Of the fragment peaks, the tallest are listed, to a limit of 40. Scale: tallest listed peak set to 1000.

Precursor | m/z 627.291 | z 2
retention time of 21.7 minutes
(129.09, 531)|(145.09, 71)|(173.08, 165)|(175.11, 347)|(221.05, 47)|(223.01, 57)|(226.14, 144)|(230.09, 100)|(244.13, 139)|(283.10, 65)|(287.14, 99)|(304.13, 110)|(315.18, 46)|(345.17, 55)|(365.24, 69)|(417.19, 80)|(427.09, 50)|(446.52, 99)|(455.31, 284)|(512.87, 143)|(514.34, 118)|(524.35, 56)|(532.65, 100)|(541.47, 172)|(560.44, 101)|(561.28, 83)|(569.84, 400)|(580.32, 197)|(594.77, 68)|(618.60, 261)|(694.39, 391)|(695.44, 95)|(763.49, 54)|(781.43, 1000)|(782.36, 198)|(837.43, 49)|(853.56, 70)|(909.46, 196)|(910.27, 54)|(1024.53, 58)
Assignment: DGGDKSNYIER [99%]
Chemical formula: C51H80N16O21 | Monoisotopic mass: 1252.5684 Da | Backbone bonds with an ion: 10 of 10 | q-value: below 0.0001 | Protein match: Small ribosomal subunit protein uS5 (rpsE, A0QSG6) | Protein positions: 29-39 | Taxon: Mycolicibacterium smegmatis | Order not shown by the fragments: none
Annotated peaks:
781.43 → y6
569.84 → y10^2+
694.39 → y5
175.11 → y1
455.31 → y7^2+ or b5-18
618.60 → parent-18^2+
782.36 → y6 isotope
580.32 → y4
909.46 → y7
541.47 → y9^2+
173.08 → b2
512.87 → y8^2+
304.13 → y2
230.09 → b3
287.14 → y2-17
695.44 → y5 isotope
417.19 → y3
145.09 → a2
1024.53 → y8
345.17 → b4
910.27 → y7 isotope
763.49 → y6-18
837.43 → b8

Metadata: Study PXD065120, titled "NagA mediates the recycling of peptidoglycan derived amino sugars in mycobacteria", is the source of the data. Sample species: Mycolicibacterium smegmatis. Sample details: material: whole cells; medium: Middlebrook 7H9; time: mid-exponential phase (OD600 0.8); genotype: wild type. The proteins had been digested by trypsin. Run on Orbitrap Fusion. MS2 resolution: low (0.5 m/z tolerance).